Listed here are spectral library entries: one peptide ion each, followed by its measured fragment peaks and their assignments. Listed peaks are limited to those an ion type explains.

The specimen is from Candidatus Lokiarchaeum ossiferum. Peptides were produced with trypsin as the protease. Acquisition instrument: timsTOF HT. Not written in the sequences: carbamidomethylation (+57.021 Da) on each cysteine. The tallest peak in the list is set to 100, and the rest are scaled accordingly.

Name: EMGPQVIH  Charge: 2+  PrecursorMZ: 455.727
243.079  4 "b2-H2O"
269.156  4 "y2"
288.662  5 "y5-NH3(2+)"
297.172  14 "y5(2+)"
325.684  6 "y6(2+)"
341.218  4 "internal-QVI"
368.231  18 "y3"
438.267  12 "internal-PQVI"
479.263  23 "y4-NH3"
496.289  10 "y4"
543.218  5 "b5"
576.317  4 "y5-NH3"
593.339  18 "y5"
633.340  8 "y6-NH3"
642.291  4 "b6"
650.364  100 "y6"
781.400  4 "y7"
Reliability: confident